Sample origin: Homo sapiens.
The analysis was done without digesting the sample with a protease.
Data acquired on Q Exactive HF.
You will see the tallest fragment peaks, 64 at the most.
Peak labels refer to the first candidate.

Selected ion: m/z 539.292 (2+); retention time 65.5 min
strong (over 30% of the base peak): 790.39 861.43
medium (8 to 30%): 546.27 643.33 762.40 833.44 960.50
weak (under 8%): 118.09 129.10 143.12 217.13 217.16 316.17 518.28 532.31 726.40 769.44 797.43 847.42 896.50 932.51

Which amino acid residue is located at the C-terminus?
V, that is, valine.

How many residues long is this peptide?
Number of residues: 9.

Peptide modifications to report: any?
Yes. What should be reported: oxidation on M3.

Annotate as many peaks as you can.
- 118.09: y1
- 217.16: y2
- 316.17: int. PFA
- 518.28: a4
- 532.31: y5
- 546.27: b4
- 643.33: b5
- 726.40: b6-CH4SO
- 762.40: a6
- 790.39: b6
- 797.43: b7-CH4SO
- 833.44: a7
- 861.43: b7
- 896.50: b8-CH4SO
- 932.51: a8
- 960.50: b8

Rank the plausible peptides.
REM(ox)IPFAVV
Certainty: near certain, 99%

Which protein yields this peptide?
Septin-9 (SEPTIN9, Q9UHD8), residues 492 to 500.

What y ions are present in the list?
y1, y2 and y5.